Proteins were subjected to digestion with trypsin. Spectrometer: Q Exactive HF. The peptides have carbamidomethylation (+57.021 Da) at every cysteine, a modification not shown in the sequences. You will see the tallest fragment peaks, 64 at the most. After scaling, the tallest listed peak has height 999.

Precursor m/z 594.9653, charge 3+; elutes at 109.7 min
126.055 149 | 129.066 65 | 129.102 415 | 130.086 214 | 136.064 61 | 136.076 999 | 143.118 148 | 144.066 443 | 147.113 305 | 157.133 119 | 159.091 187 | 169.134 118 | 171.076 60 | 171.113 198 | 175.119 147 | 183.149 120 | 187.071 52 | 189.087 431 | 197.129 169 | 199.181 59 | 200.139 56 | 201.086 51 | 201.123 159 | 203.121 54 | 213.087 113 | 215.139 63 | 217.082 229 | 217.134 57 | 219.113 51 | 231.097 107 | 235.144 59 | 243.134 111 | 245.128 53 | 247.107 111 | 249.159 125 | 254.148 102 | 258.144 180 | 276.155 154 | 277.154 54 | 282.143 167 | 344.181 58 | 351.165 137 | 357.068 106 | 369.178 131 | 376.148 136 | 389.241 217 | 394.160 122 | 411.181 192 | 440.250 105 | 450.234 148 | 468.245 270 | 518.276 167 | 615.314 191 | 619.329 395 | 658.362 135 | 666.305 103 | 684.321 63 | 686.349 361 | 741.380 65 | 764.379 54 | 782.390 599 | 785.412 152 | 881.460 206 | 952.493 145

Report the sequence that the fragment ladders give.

From precursor m/z 594.9653 and charge 3+, the neutral mass comes to 1781.874 Da.

y series read C-terminus first; origin at water plus a proton (19.018):
y1 147.113: +128.095 = K
y2 276.155: +129.042 = E
y3 389.241: +113.086 = L/I
y4 518.276: +129.035 = E
y5 619.329: +101.053 = T
y6 782.390: +163.061 = Y
y7 881.460: +99.070 = V
y8 952.493: +71.033 = A
What remains between the final y ion and the whole peptide (MH+)? 830.39 = a stretch of undetermined residues

Starting from a proton (1.007), the b series reads from the N-terminus:
b2 217.082: +216.075 = a gap, perhaps D + T, or E + S
b4 411.181: +194.099 = a gap, perhaps G + H, or P + P
b? 684.321: +273.140 = a stretch of undetermined residues

Across the two ladders, b 684.321 to the complement of y 952.493: 147.07 = F

Reading, N- to C-terminus: {216.075}{194.099}{273.140}FAVYTELEK (unresolved stretches are given as masses). L is written for L/I.

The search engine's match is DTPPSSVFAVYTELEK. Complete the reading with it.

Gap 216.075 -> DT (216.075)
Gap 194.099 -> PP (194.106)
Gap 273.140 -> SSV (273.132)
Its calculated mass is 1781.872 Da, and the precursor gives 1781.874.

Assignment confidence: 0.99
Fragment matches: {"y1-H2O": 129.102, "y1-NH3": 130.086, "Imm-Y": 136.076, "int(AV-CO)": 143.118, "y1": 147.113, "int(AV)": 171.113, "a2": 189.087, "int(TE-H2O)": 213.087, "int(EL-CO)": 215.139, "b2": 217.082, "int(FA)": 219.113, "int(TE)": 231.097, "int(EL)": 243.134, "y2-H2O": 258.144, "y2": 276.155, "int(PPS)": 282.143, "int(TEL)": 344.181, "int(PPSS)": 369.178, "int(YTE-H2O)": 376.148, "y3": 389.241, "int(YTE)": 394.160, "b4": 411.181, "y8-NH3++": 468.245, "y4": 518.276, "int(PPSSVF)": 615.314, "y5": 619.329, "b7-H2O": 666.305, "b7": 684.321, "y6-H2O": 764.379, "y6": 782.390, "y7": 881.460, "y8": 952.493}